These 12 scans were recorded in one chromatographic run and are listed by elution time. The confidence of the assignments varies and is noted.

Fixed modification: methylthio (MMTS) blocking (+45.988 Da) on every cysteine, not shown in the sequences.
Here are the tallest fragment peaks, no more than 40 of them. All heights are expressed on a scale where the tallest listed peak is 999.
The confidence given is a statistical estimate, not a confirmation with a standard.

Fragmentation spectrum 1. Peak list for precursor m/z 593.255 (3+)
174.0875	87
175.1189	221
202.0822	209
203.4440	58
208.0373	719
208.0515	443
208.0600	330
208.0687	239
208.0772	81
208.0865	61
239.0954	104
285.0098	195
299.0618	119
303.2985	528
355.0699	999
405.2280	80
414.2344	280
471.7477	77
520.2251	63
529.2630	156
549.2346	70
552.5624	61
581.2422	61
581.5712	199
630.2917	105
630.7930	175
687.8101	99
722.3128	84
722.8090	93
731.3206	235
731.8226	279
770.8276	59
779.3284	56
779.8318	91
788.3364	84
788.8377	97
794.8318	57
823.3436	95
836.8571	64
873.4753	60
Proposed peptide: NSNSDSDDDERPNRR isolated at M+1
Confidence in the match: 98%
Close rivals: none close
Mods: none
Backbone bonds with an ion: 8 of 14
Neutral mass: 1776.743 Da (M+1 peak)
Explained peaks:
175.1189,y1
414.2344,y6(2+)
471.7477,y7(2+)
529.2630,y8(2+)
630.2917,y10(2+)
687.8101,y11(2+)
731.3206,y12(2+)
788.3364,y13(2+)
202.0822,b2
405.2280,y6-H2O(2+)
722.3128,y12-H2O(2+)
722.8090,y12-NH3(2+)
779.3284,y13-H2O(2+)
779.8318,y13-NH3(2+)
823.3436,y14-NH3(2+)
174.0875,a2
630.7930,y10(2+) 13C
731.8226,y12(2+) 13C
788.8377,y13(2+) 13C

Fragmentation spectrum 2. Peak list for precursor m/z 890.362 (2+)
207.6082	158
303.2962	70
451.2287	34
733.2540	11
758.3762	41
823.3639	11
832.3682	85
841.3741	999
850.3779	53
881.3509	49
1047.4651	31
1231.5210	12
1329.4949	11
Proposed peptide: RKPSSSDSSDS[Phospho]DFER
Confidence in the match: 60%
Close rivals: none close
Neutral mass: 1778.709 Da
Explained peaks:
451.2287,y3
733.2540,y5
758.3762,b7
1047.4651,b10
1329.4949,b12
1231.5210,b12-H3PO4
841.3741,p-H3PO4(2+)
881.3509,p-H2O(2+)

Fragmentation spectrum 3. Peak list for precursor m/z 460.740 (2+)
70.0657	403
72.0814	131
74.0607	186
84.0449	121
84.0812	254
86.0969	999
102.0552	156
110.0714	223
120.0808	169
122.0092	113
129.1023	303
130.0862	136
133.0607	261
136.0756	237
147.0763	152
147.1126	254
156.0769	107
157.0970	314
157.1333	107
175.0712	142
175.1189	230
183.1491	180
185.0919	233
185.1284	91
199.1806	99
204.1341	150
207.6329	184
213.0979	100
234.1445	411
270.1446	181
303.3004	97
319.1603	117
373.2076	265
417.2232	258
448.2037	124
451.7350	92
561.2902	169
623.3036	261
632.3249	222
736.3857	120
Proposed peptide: SSLAIEDGK isolated at M+1
Confidence in the match: 99%
Close rivals: none close
Mods: none
Backbone bonds with an ion: 7 of 8
Neutral mass: 919.465 Da (M+1 peak)
Explained peaks:
147.1126,y1
204.1341,y2
319.1603,y3
448.2037,y4
561.2902,y5
632.3249,y6
373.2076,y7(2+)
175.0712,b2
129.1023,y1-H2O
130.0862,y1-NH3
270.1446,b3-H2O
147.0763,a2
84.0449,imm(E-H2O)
84.0812,imm(K-NH3)
86.0969,imm(L/I)
102.0552,imm(E)

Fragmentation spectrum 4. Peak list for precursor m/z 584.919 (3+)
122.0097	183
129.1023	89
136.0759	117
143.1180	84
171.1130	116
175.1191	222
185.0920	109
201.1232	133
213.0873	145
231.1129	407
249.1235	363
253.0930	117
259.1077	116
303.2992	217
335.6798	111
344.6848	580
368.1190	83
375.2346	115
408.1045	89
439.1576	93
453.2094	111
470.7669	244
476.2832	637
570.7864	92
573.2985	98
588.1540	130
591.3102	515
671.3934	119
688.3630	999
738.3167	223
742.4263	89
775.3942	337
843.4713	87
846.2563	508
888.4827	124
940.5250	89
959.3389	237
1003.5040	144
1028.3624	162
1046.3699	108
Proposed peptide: EFCADHDISPDTSLR isolated at M+1
Confidence in the match: 99%
Close rivals: none close
Mods: only the fixed ones
Backbone bonds with an ion: 10 of 14
Neutral mass: 1751.735 Da (M+1 peak)
Explained peaks:
175.1191,y1
375.2346,y3
476.2832,y4
591.3102,y5
688.3630,y6
344.6848,y6(2+)
775.3942,y7
888.4827,y8
1003.5040,y9
570.7864,y10(2+)
738.3167,y13(2+)
573.2985,y5-H2O
335.6798,y6-H2O(2+)
259.1077,b2-H2O
408.1045,b3-H2O
846.2563,b7-H2O
959.3389,b8-H2O
1046.3699,b9-H2O
249.1235,a2
185.0920,internal-SP
201.1232,internal-IS
213.0873,internal-PD
253.0930,internal-DH
368.1190,internal-DHD
439.1576,internal-ADHD
453.2094,internal-HDIS

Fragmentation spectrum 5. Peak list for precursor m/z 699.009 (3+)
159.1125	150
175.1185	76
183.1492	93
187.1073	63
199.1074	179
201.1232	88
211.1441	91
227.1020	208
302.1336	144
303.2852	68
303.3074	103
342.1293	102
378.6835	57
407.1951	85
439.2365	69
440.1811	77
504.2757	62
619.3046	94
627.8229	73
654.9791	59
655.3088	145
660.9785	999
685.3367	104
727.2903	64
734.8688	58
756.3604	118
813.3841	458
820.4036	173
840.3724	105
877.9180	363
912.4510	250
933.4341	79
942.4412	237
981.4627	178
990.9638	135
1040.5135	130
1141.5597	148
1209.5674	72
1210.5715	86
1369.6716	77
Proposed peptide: IPEDGGGVDLTQVGHDELSR isolated at M+1
Confidence in the match: 99%
Close rivals: none close
Mods: none
Backbone bonds with an ion: 15 of 19
Neutral mass: 2094.005 Da (M+1 peak)
Explained peaks:
175.1185,y1
504.2757,y4
619.3046,y5
756.3604,y6
378.6835,y6(2+)
813.3841,y7
407.1951,y7(2+)
912.4510,y8
1040.5135,y9
1141.5597,y10
627.8229,y11(2+)
1369.6716,y12
685.3367,y12(2+)
734.8688,y13(2+)
820.4036,y16(2+)
877.9180,y17(2+)
942.4412,y18(2+)
990.9638,y19(2+)
660.9785,y19(3+)
211.1441,b2
840.3724,b9
933.4341,y18-H2O(2+)
183.1492,a2
199.1074,internal-PE-CO
201.1232,internal-LS
227.1020,internal-PE
342.1293,internal-PED

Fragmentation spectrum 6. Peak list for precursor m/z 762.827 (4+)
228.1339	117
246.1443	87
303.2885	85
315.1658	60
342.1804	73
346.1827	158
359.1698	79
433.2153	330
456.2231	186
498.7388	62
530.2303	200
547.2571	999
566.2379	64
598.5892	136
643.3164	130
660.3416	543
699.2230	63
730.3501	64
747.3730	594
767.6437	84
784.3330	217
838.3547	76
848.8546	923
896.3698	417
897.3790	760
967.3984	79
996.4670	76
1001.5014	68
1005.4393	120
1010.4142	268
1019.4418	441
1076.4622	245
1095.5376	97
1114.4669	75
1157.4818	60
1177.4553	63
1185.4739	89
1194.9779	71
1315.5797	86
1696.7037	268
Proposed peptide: LNLSHSETNVCAHDEPPFNCSLNSGNR isolated at M+1
Confidence in the match: 99%
Close rivals: none close
Mods: only the fixed ones
Backbone bonds with an ion: 15 of 26
Neutral mass: 3047.279 Da (M+1 peak)
Explained peaks:
346.1827,y3
433.2153,y4
547.2571,y5
660.3416,y6
747.3730,y7
896.3698,y8
1010.4142,y9
1157.4818,y10
228.1339,b2
996.4670,b9
498.7388,b9(2+)
1095.5376,b10
1315.5797,b12
784.3330,b14(2+)
1696.7037,b15
848.8546,b15(2+)
566.2379,b15(3+)
897.3790,b16(2+)
598.5892,b16(3+)
1019.4418,b18(2+)
1076.4622,b19(2+)
767.6437,b20(3+)
530.2303,y5-NH3
643.3164,y6-NH3
730.3501,y7-NH3
1185.4739,b21-H2O(2+)
315.1658,internal-NLS
342.1804,internal-PPF
359.1698,internal-PFN
456.2231,internal-PPFN

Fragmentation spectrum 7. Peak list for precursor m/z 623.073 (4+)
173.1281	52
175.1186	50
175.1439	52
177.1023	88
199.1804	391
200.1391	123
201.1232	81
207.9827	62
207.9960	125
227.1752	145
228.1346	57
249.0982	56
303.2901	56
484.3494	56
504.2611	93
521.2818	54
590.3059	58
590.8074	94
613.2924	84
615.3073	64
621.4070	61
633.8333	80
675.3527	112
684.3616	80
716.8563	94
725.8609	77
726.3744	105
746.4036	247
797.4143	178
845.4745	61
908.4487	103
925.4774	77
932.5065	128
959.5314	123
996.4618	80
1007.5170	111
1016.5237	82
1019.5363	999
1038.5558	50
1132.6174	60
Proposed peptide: KAHLALEEDLNSEIQALDDVHK isolated at M+1
Confidence in the match: 90%
Close rivals: none close
Mods: none
Backbone bonds with an ion: 7 of 21
Neutral mass: 2488.263 Da (M+1 peak)
Explained peaks:
613.2924,y5
726.3744,y6
797.4143,y7
925.4774,y8
1038.5558,y9
200.1391,b2
1007.5170,b9
504.2611,b9(2+)
725.8609,b13(2+)
908.4487,y8-NH3
716.8563,b13-H2O(2+)

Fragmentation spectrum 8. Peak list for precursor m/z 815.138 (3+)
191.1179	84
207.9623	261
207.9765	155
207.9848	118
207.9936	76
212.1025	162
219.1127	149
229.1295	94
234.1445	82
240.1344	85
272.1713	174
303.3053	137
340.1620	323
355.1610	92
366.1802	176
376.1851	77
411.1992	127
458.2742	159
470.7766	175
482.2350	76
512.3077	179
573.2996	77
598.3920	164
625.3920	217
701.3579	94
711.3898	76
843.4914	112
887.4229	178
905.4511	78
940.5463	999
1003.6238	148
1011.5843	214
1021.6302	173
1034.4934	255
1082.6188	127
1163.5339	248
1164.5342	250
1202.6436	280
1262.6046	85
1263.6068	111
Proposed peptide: LPTTVLPISVPNQAAPSSAPVAIAK isolated at M+1
Confidence in the match: 90%
Close rivals: none close
Mods: none
Backbone bonds with an ion: 8 of 24
Neutral mass: 2442.392 Da (M+1 peak)
Explained peaks:
598.3920,y6
843.4914,y9
940.5463,y10
470.7766,y10(2+)
1011.5843,y11
1082.6188,y12
711.3898,y15(2+)
512.3077,b5
625.3920,b6
1021.6302,b10
1003.6238,b10-H2O
240.1344,internal-AAP
340.1620,internal-PNQ
411.1992,internal-PNQA
482.2350,internal-PNQAA

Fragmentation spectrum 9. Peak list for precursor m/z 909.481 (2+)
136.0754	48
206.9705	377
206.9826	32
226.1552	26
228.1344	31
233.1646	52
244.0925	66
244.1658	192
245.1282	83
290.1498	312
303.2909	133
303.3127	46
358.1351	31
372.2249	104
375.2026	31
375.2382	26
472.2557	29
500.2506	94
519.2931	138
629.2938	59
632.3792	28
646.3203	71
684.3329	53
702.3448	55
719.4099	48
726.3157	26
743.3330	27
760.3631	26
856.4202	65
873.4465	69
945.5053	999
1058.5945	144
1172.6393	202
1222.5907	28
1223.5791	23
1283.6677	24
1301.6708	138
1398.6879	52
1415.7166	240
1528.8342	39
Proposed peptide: AAFLNENLPESIFGAPK
Confidence in the match: 90%
Close rivals: none close
Mods: none
Backbone bonds with an ion: 11 of 16
Neutral mass: 1816.947 Da
Cleavage: one end was not made by the enzyme
Explained peaks:
244.1658,y2
372.2249,y4
519.2931,y5
632.3792,y6
719.4099,y7
945.5053,y9
1058.5945,y10
1172.6393,y11
1301.6708,y12
1415.7166,y13
290.1498,b3
646.3203,b6
760.3631,b7
873.4465,b8
226.1552,y2-H2O
1283.6677,y12-H2O
1398.6879,y13-NH3
500.2506,b5-NH3
629.2938,b6-NH3
743.3330,b7-NH3
856.4202,b8-NH3
228.1344,internal-LN
244.0925,internal-NE
358.1351,internal-NEN
375.2026,internal-FLN

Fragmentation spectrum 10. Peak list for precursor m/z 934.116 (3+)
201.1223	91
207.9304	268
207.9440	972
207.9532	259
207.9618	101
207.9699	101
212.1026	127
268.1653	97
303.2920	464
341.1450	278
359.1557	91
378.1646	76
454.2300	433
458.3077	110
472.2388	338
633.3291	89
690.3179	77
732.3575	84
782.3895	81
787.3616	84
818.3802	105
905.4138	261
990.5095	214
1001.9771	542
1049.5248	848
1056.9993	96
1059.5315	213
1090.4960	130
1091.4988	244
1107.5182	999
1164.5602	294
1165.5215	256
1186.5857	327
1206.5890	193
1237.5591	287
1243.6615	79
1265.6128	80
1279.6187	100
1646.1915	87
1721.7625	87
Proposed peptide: ADATLIPN[Deamidated]PLDQTCIHPESYDIAVR isolated at M+1
Confidence in the match: 50%
Close rivals: ADATLIPNPLDQTCIHPESYDIAVR isolated at M+2 [40%]
A deamidated peptide is hard to tell from a heavier isotope of the unmodified one.
Neutral mass: 2799.326 Da (M+1 peak)
Explained peaks (best match):
458.3077,y4
1049.5248,y9
1186.5857,y10
1001.9771,y17(2+)
1164.5602,y20(2+)
359.1557,b4
472.2388,b5
341.1450,b4-H2O
454.2300,b5-H2O
990.5095,b10-NH3

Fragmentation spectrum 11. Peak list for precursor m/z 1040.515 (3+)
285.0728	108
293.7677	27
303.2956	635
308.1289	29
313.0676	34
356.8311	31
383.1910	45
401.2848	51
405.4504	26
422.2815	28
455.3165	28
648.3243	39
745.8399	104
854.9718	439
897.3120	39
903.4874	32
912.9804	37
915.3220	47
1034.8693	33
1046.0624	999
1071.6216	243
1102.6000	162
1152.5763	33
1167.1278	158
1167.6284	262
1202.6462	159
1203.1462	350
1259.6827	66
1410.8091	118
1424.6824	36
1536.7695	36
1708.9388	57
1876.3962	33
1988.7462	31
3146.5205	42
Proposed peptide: CYSDSLAEIPAVDPNSPNKPPLTFDIIR isolated at M+1
Confidence in the match: 90%
Close rivals: none close
Mods: only the fixed ones
Backbone bonds with an ion: 9 of 27
Neutral mass: 3118.523 Da (M+1 peak)
Explained peaks:
401.2848,y3
1071.6216,y9
1410.8091,y12
1708.9388,y15
854.9718,y15(2+)
1046.0624,y19(2+)
1102.6000,y20(2+)
1167.1278,y21(2+)
1202.6462,y22(2+)
313.0676,b2
915.3220,b8
903.4874,y16-H2O(2+)
897.3120,b8-H2O
285.0728,a2
383.1910,internal-PAVD
1167.6284,y21(2+) 13C
1203.1462,y22(2+) 13C

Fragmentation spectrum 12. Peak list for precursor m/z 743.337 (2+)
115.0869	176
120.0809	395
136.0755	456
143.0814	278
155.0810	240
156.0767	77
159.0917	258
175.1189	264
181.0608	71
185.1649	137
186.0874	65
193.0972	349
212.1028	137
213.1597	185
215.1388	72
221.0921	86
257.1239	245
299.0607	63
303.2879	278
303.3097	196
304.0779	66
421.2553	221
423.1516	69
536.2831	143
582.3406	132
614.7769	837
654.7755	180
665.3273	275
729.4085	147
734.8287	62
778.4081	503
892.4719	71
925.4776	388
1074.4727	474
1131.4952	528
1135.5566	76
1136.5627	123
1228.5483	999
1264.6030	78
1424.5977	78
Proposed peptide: AANPGCFLEDFVR isolated at M+1
Confidence in the match: 99%
Close rivals: none close
Mods: only the fixed ones
Backbone bonds with an ion: 10 of 12
Neutral mass: 1484.659 Da (M+1 peak)
Explained peaks:
175.1189,y1
421.2553,y3
536.2831,y4
665.3273,y5
778.4081,y6
925.4776,y7
1074.4727,y8
1131.4952,y9
1228.5483,y10
614.7769,y10(2+)
143.0814,b2
257.1239,b3
115.0869,a2
155.0810,internal-PG
186.0874,internal-AN
212.1028,internal-NP
304.0779,internal-PGC
120.0809,imm(F)

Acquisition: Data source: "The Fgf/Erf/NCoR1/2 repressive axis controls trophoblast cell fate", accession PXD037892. The sample was taken from Mus musculus. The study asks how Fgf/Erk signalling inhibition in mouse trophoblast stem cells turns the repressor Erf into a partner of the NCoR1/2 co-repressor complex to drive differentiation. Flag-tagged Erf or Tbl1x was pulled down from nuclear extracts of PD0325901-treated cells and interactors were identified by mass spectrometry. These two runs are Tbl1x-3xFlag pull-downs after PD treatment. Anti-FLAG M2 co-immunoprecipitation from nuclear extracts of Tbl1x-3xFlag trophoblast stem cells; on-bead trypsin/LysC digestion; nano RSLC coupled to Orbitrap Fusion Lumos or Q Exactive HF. Recorded for this sample: strain: TSGFP trophoblast stem cell line; material: trophoblast stem cells; genotype: Tbl1x-3xFlag overexpression; treatment: PD0325901; dose: 3 µM; extract: anti-FLAG co-immunoprecipitation of nuclear extract, on-bead digest; method: Q Exactive HF. Proteolysis was carried out with trypsin. The peptide ions were fragmented by HCD.